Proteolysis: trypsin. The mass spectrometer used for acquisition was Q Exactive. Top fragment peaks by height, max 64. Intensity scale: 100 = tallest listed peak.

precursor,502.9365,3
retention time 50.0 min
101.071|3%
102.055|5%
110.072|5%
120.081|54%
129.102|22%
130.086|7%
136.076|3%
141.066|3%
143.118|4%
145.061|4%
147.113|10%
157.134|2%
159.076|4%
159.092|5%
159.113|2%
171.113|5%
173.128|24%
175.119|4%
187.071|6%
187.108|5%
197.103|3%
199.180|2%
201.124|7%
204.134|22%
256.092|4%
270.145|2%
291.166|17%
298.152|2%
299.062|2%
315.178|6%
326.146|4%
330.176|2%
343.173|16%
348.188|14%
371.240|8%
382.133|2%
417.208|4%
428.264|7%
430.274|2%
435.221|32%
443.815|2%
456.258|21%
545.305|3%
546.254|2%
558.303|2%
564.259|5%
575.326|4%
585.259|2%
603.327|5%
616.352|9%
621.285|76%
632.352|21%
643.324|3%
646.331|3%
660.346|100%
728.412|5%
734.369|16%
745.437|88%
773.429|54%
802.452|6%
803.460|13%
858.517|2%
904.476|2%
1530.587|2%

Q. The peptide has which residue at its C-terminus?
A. Lysine [K].

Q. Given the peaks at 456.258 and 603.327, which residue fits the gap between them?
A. The residue mass of phenylalanine (F) is 147.068, which matches the gap of 147.069.

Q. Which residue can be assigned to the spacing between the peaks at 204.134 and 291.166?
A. They sit 87.032 apart, and that matches serine (S) (residue mass 87.032).

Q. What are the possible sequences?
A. RGEIFGLIGESGSGK
Match confidence: 0.99
Also possible: nothing close

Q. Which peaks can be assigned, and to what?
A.
- 147.113: y1+
- 204.134: y2+
- 291.166: y3+
- 348.188: y4+
- 435.221: y5+
- 564.259: y6+
- 621.285: y7+
- 734.369: y8+
- 904.476: y10+
- 343.173: b3+
- 456.258: b4+
- 603.327: b5+
- 660.346: b6+
- 773.429: b7+
- 129.102: y1-H2O+
- 130.086: y1-NH3+
- 187.108: y2-NH3+
- 330.176: y4-H2O+
- 417.208: y5-H2O+
- 546.254: y6-H2O+
- 197.103: b2-NH3+
- 326.146: b3-NH3+
- 643.324: b6-NH3+
- 315.178: a3+
- 428.264: a4+
- 632.352: a6+
- 745.437: a7+
- 143.118: int. GL-CO
- 145.061: int. SG
- 159.076: int. GE-CO
- 171.113: int. GL
- 187.071: int. GE
- 102.055: E immonium
- 120.081: F immonium

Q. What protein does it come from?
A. ABC transporter ATP-binding protein (FUT82_05575, A0AAE6ISG5, Treponema phagedenis), residues 59 to 73; it is shared, with other genes numbering 2.